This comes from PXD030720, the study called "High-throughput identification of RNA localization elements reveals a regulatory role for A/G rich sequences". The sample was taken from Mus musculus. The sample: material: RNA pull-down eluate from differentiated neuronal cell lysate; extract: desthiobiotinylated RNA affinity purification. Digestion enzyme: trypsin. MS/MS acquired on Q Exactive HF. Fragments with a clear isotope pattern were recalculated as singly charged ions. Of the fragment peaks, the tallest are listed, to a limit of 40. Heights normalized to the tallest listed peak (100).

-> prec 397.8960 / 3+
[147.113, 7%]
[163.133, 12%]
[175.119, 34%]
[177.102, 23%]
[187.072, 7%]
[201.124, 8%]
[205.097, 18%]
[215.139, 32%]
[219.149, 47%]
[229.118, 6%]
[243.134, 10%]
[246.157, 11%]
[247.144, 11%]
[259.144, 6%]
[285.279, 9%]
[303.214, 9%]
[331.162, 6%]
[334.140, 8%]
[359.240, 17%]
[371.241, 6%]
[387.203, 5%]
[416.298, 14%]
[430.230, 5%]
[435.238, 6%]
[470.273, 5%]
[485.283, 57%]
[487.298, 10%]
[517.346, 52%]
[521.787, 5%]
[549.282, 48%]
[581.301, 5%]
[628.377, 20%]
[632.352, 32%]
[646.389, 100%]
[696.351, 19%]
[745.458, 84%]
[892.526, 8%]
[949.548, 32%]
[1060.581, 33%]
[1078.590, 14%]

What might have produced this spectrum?
1. IEGFVETLKR - 99%

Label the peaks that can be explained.
175.119 y1 | 303.214 y2 | 416.298 y3 | 517.346 y4 | 646.389 y5 | 745.458 y6 | 892.526 y7 | 949.548 y8 | 1078.590 y9 | 243.134 b2 | 628.377 y5-H2O | 1060.581 y9-H2O | 215.139 a2 | 177.102 int. GF-CO | 187.072 int. EG | 201.124 int. VE-CO | 205.097 int. GF | 219.149 int. FV-CO | 229.118 int. VE | 247.144 int. FV | 334.140 int. EGF